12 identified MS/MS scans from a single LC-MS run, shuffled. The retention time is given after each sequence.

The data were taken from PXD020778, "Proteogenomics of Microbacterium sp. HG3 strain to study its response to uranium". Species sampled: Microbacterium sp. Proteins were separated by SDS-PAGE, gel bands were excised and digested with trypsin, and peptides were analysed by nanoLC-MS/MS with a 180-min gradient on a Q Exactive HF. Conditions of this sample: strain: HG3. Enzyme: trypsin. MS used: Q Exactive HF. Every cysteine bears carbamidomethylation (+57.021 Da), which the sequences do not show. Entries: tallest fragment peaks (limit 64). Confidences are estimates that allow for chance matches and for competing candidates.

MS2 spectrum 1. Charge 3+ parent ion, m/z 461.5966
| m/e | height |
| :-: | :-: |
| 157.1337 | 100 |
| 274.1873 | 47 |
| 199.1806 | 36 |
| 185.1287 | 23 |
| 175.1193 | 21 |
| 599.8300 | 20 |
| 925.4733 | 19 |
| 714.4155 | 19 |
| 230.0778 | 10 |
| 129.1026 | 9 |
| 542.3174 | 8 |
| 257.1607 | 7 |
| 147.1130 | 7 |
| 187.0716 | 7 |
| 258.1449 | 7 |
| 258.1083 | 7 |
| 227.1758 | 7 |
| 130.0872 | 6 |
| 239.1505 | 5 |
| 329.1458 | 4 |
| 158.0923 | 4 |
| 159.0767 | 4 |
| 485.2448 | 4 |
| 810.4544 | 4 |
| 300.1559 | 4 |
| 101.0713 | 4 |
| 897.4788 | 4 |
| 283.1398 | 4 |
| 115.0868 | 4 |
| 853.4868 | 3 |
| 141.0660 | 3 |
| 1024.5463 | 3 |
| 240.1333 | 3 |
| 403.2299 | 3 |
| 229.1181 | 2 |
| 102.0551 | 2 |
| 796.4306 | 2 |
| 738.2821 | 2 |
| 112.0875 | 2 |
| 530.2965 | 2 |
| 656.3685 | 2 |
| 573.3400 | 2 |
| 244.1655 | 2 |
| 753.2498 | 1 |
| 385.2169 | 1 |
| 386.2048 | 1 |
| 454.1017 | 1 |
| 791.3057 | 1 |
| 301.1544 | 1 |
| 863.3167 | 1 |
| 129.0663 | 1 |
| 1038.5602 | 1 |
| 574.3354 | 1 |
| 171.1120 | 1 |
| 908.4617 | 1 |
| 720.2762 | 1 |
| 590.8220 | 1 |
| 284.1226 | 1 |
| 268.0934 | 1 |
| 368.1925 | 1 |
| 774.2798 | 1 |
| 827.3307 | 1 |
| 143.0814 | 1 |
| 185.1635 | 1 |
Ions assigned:
- y1 +R, 175.1193
- y2 +V, 274.1873
- y3 +E, 403.2299
- y6 +PTL, 714.4155
- y9²⁺ +NVR, 542.3174
- y10²⁺ +D, 599.8300
- y11²⁺ +L, 656.3685
- b2 +AL, 185.1287
- b3 +D, 300.1559
- y1-NH3, 158.0923
- y2-NH3, 257.1607
- y3-H2O, 385.2169
- y3-NH3, 386.2048
- y7-NH3, 853.4868
- y10-H2O²⁺, 590.8220
- a2, 157.1337
- internal LD, 229.1181
- internal DN, 230.0778
- internal DNV, 329.1458
- internal DNVR, 485.2448
- immonium E, 102.0551
- immonium R-NH3, 112.0875
Potential peptides:
  ALDNVRPTLEVR [near certain, 99%]
tR = 36.4 min

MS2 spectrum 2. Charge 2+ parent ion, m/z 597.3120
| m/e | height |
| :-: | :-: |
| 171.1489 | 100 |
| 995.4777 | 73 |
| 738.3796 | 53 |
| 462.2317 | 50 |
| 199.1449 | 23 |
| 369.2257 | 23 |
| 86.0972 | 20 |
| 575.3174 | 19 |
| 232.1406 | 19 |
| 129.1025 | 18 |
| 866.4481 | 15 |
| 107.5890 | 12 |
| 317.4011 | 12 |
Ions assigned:
- y2 +GR, 232.1406
- y4 +TE, 462.2317
- y5 +I, 575.3174
- y6 +Y, 738.3796
- y7 +Q, 866.4481
- y8 +E, 995.4777
- b2 +VV, 199.1449
- a2, 171.1489
- immonium L/I, 86.0972
Potential peptides:
  VVEQYITEGR [near certain, 99%]
tR = 32.6 min

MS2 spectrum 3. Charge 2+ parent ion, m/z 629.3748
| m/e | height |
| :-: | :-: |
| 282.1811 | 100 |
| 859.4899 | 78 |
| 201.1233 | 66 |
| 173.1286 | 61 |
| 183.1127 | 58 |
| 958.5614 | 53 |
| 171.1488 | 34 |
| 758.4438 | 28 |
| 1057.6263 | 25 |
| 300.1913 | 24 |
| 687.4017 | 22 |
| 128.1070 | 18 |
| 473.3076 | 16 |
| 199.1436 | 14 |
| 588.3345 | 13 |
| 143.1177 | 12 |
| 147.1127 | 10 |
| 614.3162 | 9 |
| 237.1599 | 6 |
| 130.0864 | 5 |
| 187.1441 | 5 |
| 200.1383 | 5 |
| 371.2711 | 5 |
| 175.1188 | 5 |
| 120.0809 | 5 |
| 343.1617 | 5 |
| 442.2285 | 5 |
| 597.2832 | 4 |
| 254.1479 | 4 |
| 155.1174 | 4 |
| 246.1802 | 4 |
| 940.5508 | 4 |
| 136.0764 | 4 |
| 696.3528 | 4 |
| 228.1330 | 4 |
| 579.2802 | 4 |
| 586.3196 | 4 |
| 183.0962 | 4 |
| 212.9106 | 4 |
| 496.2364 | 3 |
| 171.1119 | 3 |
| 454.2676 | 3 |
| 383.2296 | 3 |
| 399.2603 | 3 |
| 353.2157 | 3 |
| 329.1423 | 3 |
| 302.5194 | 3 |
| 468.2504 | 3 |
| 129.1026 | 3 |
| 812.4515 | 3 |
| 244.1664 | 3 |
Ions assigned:
- y1 +K, 147.1127
- y2 +V, 246.1802
- y4 +NL, 473.3076
- y5 +D, 588.3345
- y6 +V, 687.4017
- y7 +A, 758.4438
- y8 +T, 859.4899
- y9 +V, 958.5614
- y10 +V, 1057.6263
- b2 +VT, 201.1233
- b3 +V, 300.1913
- b4 +V, 399.2603
- y1-H2O, 129.1026
- y1-NH3, 130.0864
- y9-H2O, 940.5508
- b2-H2O, 183.1127
- b3-H2O, 282.1811
- a2, 173.1286
- internal AV-CO, 143.1177
- internal AV, 171.1119
- internal VV-CO, 171.1488
- internal VV, 199.1436
- internal NL-CO, 200.1383
- internal NL, 228.1330
- internal DNL, 343.1617
- internal VDNL, 442.2285
Potential peptides:
  VTVVTAVDNLVK [near certain, 99%]
tR = 71.9 min

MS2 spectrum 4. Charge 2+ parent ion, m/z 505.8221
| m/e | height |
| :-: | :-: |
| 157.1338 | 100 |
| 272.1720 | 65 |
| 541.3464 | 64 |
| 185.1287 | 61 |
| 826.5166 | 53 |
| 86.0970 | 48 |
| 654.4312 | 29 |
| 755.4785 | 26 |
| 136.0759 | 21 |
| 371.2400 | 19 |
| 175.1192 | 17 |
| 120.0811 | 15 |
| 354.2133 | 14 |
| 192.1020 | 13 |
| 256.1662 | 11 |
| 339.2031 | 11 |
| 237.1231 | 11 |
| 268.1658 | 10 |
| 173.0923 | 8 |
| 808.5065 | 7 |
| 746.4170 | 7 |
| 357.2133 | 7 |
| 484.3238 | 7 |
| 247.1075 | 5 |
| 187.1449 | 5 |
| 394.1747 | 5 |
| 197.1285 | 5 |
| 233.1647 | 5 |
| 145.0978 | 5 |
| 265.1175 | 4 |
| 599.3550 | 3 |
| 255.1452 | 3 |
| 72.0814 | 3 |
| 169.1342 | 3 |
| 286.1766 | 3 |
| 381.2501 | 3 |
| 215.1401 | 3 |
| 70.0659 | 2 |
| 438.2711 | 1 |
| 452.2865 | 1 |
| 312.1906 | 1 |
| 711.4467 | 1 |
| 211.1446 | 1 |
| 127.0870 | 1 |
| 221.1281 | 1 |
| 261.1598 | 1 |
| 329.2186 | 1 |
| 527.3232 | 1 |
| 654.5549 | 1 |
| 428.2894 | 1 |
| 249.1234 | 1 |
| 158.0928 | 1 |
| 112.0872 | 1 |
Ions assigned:
- y1 +R, 175.1192
- y3 +PV, 371.2400
- y4 +L, 484.3238
- y5 +G, 541.3464
- y6 +L, 654.4312
- y7 +T, 755.4785
- y8 +A, 826.5166
- b2 +AI, 185.1287
- b3 +A, 256.1662
- b4 +T, 357.2133
- b6 +LG, 527.3232
- y1-NH3, 158.0928
- y3-NH3, 354.2133
- y8-H2O, 808.5065
- b4-H2O, 339.2031
- b5-H2O, 452.2865
- a2, 157.1338
- a4, 329.2186
- internal AT-CO, 145.0978
- internal PV-CO, 169.1342
- internal AT, 173.0923
- internal TL-CO, 187.1449
- internal PV, 197.1285
- internal LP, 211.1446
- internal TL, 215.1401
- internal GLP, 268.1658
- internal IAT, 286.1766
- internal LGLP, 381.2501
- immonium P, 70.0659
- immonium V, 72.0814
- immonium L/I, 86.0970
- immonium R-NH3, 112.0872
Potential peptides:
  AIATLGLPVR [near certain, 98%]
tR = 60.7 min

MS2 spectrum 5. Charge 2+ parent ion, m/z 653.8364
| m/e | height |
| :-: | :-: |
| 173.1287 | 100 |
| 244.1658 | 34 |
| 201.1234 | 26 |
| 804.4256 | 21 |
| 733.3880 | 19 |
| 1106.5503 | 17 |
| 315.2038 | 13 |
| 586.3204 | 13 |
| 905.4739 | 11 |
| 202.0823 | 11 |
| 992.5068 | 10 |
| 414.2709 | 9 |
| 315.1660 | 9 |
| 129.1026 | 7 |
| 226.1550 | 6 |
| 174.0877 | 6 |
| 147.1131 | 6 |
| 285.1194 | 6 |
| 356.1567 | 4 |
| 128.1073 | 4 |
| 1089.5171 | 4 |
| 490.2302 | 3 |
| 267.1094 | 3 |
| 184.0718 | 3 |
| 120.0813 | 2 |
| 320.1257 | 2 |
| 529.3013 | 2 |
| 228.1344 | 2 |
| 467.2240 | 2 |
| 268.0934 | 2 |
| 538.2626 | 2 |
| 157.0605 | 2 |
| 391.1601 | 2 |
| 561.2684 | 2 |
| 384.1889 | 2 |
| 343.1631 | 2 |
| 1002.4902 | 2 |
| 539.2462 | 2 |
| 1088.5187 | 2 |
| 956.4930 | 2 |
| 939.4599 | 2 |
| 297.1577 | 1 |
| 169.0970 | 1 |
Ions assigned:
- y1 +K, 147.1131
- y2 +P, 244.1658
- y3 +A, 315.2038
- y4 +V, 414.2709
- y5 +D, 529.3013
- y6 +G, 586.3204
- y7 +F, 733.3880
- y8 +A, 804.4256
- y9 +T, 905.4739
- y10 +S, 992.5068
- y11 +N, 1106.5503
- b2 +SI, 201.1234
- b3 +N, 315.1660
- y1-H2O, 129.1026
- y2-H2O, 226.1550
- y11-NH3, 1089.5171
- b3-H2O, 297.1577
- b4-H2O, 384.1889
- a2, 173.1287
- internal AP, 169.0970
- internal NS-CO, 174.0877
- internal NS-H2O, 184.0718
- internal NS, 202.0823
- internal IN, 228.1344
- internal FGD, 320.1257
- internal GDVA, 343.1631
- internal AFGD, 391.1601
- immonium F, 120.0813
Potential peptides:
  SINSTAFGDVAPK [near certain, 99%]
tR = 44.5 min

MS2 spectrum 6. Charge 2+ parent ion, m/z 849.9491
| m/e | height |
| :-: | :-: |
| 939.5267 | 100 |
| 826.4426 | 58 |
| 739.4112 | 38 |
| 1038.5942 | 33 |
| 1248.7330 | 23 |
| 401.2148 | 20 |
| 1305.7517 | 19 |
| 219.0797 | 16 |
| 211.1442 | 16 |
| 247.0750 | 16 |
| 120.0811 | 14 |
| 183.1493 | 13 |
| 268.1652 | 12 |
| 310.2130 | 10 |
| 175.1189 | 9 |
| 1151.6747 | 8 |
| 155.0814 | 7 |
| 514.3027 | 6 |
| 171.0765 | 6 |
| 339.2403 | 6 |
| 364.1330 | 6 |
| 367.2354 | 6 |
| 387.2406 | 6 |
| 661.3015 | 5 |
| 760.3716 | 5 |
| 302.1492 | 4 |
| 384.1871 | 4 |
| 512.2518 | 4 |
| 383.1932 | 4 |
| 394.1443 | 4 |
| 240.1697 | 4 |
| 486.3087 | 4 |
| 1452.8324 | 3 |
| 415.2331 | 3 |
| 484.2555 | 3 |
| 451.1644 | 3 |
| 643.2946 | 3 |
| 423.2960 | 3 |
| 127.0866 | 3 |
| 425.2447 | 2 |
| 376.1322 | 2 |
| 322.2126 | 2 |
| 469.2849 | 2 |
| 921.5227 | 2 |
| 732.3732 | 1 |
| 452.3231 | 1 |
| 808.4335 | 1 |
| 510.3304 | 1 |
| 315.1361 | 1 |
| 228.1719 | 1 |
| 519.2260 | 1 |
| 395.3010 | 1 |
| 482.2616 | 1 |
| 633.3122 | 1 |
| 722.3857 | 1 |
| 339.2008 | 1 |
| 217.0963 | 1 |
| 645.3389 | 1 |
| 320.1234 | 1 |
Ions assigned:
- y1 +R, 175.1189
- y3 +PE, 401.2148
- y4 +L, 514.3027
- y6 +PQ, 739.4112
- y7 +S, 826.4426
- y8 +L, 939.5267
- y9 +V, 1038.5942
- y10 +L, 1151.6747
- y11 +P, 1248.7330
- y12 +G, 1305.7517
- y13 +F, 1452.8324
- b2 +DM, 247.0750
- b3 +F, 394.1443
- b4 +G, 451.1644
- b6 +PL, 661.3015
- b7 +V, 760.3716
- y3-NH3, 384.1871
- y6-NH3, 722.3857
- y7-H2O, 808.4335
- y8-H2O, 921.5227
- b3-H2O, 376.1322
- b6-H2O, 643.2946
- a2, 219.0797
- a7, 732.3732
- internal GP-CO, 127.0866
- internal GP, 155.0814
- internal PL-CO, 183.1493
- internal PL, 211.1442
- internal GPL, 268.1652
- internal FGP, 302.1492
- internal PLV, 310.2130
- internal PQL, 339.2008
- internal GPLV, 367.2354
- internal FGPL, 415.2331
- internal PLVL, 423.2960
- internal PLVLS, 510.3304
- immonium F, 120.0811
Potential peptides:
  DMFGPLVLSPQLPER [near certain, 99%]
tR = 105.3 min

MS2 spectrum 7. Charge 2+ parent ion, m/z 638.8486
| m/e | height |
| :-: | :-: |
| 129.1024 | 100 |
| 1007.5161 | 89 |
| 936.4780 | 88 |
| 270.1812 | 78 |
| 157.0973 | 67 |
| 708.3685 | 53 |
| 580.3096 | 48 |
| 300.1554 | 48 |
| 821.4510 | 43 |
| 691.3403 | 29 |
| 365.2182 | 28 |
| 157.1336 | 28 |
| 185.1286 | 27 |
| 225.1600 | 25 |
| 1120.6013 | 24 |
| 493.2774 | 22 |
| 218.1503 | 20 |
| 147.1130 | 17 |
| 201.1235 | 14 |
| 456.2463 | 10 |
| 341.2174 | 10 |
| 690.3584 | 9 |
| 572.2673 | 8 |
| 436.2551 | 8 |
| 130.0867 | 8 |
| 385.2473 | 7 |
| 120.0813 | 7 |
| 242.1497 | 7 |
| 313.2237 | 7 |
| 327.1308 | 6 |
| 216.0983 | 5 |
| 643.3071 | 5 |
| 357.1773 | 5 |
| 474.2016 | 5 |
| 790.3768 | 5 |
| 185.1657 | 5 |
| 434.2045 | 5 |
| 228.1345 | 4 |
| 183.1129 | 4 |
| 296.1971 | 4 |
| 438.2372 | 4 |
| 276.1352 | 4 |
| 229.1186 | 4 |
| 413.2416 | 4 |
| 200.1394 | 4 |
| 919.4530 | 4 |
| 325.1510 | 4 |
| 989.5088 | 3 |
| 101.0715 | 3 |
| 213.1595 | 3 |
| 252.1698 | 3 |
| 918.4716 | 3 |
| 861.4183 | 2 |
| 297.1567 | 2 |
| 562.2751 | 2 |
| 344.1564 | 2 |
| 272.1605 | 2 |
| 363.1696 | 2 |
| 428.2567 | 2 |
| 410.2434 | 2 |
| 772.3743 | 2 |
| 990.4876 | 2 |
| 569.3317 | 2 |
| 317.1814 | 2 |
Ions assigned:
- y1 +K, 147.1130
- y2 +A, 218.1503
- y3 +F, 365.2182
- y4 +A, 436.2551
- y5 +G, 493.2774
- y6 +S, 580.3096
- y7 +Q, 708.3685
- y8 +I, 821.4510
- y9 +D, 936.4780
- y10 +A, 1007.5161
- y11 +L, 1120.6013
- b2 +GV, 157.0973
- b3 +L, 270.1812
- b4 +A, 341.2174
- b5 +D, 456.2463
- b6 +I, 569.3317
- y1-NH3, 130.0867
- y2-H2O, 200.1394
- y2-NH3, 201.1235
- y7-H2O, 690.3584
- y7-NH3, 691.3403
- y9-H2O, 918.4716
- y9-NH3, 919.4530
- y10-H2O, 989.5088
- y10-NH3, 990.4876
- b3-H2O, 252.1698
- b5-H2O, 438.2372
- a2, 129.1024
- a4, 313.2237
- internal LA-CO, 157.1336
- internal LA, 185.1286
- internal VL-CO, 185.1657
- internal VL, 213.1595
- internal QS, 216.0983
- internal DI, 229.1186
- internal IQ, 242.1497
- internal GAF, 276.1352
- internal LAD, 300.1554
- internal QSGA, 344.1564
- internal DIQ, 357.1773
- internal SGAF, 363.1696
- internal LADI, 413.2416
- immonium Q, 101.0715
- immonium F, 120.0813
Potential peptides:
  GVLADIQSGAFAK [near certain, 99%]
tR = 69.0 min

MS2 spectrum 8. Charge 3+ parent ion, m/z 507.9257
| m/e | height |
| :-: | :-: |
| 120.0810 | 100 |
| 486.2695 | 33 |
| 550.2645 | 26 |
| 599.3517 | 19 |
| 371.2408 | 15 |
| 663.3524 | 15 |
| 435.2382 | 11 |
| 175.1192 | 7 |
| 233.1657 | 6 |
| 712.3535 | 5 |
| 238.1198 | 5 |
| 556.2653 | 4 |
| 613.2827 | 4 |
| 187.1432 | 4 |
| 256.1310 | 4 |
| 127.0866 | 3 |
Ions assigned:
- y1 +R, 175.1192
- y3 +LM(ox), 435.2382
- y4 +D, 550.2645
- y5 +I, 663.3524
- b3 +GPT, 256.1310
- b6 +LED, 613.2827
- b7 +V, 712.3535
- y3-CH4SO, 371.2408
- y4-CH4SO, 486.2695
- y5-CH4SO, 599.3517
- b3-H2O, 238.1198
- a2, 127.0866
- internal PTLED, 556.2653
- immonium F, 120.0810
Potential peptides:
  GPTLEDVFIDLM(ox)R [near certain, 99%]
tR = 106.7 min

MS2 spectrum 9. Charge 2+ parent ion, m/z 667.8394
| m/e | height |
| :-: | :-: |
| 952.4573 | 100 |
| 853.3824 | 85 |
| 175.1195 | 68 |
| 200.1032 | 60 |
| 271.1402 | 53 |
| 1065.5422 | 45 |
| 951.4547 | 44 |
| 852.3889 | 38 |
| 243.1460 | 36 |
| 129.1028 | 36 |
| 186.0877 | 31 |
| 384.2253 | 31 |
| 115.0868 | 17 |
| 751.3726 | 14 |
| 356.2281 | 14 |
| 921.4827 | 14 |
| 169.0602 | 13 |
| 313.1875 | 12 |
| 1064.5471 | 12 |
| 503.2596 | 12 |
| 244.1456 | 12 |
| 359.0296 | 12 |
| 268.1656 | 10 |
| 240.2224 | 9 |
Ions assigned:
- y1 +R, 175.1195
- y4 +VND, 503.2596
- y7 +SFD, 852.3889
- y8 +V, 951.4547
- y9 +L, 1064.5471
- b3 +AAG, 200.1032
- b4 +A, 271.1402
- b5 +L, 384.2253
- a2, 115.0868
- a4, 243.1460
- a5, 356.2281
- internal AGAL, 313.1875
Potential peptides:
  AAGALVSFDVNDR [near certain, 99%]
tR = 60.6 min

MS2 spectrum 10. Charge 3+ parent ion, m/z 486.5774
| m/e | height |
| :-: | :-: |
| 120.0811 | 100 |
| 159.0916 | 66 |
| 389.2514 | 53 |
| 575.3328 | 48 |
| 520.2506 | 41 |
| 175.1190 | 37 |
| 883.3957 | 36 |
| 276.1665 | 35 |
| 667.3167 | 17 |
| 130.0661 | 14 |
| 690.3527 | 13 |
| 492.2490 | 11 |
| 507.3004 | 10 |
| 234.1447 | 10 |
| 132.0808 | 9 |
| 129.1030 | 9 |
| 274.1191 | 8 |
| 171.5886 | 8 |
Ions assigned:
- y1 +R, 175.1190
- y2 +T, 276.1665
- y3 +L, 389.2514
- y4 +W, 575.3328
- y5 +D, 690.3527
- b4, 520.2506
- b5 +F, 667.3167
- b7 +TD, 883.3957
- immonium F, 120.0811
- immonium W, 159.0916
Potential peptides:
  SRFEFTDWLTR [near certain, 99%]
tR = 79.8 min

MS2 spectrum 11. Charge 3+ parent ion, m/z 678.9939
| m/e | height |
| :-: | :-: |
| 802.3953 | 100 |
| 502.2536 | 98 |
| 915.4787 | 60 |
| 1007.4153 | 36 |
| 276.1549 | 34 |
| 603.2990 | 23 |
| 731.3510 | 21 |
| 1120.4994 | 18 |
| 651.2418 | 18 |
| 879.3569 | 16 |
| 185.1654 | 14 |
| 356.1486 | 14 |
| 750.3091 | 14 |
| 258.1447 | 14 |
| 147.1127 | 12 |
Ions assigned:
- y1 +K, 147.1127
- y2 +E, 276.1549
- y4 +PE, 502.2536
- y5 +T, 603.2990
- y6 +Q, 731.3510
- y7 +A, 802.3953
- y8 +L, 915.4787
- b6, 651.2418
- b7 +V, 750.3091
- b8 +E, 879.3569
- b9 +Q, 1007.4153
- b10 +I, 1120.4994
- y2-H2O, 258.1447
- internal PEE, 356.1486
Potential peptides:
  MGFAEDVEQILAQTPEEK [near certain, 99%]
tR = 106.2 min

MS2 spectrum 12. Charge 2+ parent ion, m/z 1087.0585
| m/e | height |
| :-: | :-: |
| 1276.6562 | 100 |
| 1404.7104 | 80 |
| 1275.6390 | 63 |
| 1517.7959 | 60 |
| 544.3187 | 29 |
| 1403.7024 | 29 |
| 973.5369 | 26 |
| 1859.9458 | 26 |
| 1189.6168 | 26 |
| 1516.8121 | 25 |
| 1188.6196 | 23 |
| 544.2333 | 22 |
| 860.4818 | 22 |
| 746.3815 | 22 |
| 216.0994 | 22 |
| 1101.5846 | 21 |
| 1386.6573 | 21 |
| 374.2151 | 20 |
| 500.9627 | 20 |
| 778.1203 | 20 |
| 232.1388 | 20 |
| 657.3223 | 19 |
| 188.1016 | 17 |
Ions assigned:
- y2 +GR, 232.1388
- y4 +AA, 374.2151
- y6 +AV, 544.3187
- y8 +SD, 746.3815
- y11 +EII, 1101.5846
- y12 +S, 1188.6196
- y13 +S, 1275.6390
- y14 +Q, 1403.7024
- y15 +L, 1516.8121
- b2 +NT, 216.0994
- b5 +VND, 544.2333
- b6 +L, 657.3223
- a2, 188.1016
- y12 M+1, 1189.6168
Potential peptides:
  NTVNDLLQSSEIISDAVAAGR [near certain, 99%]
tR = 110.2 min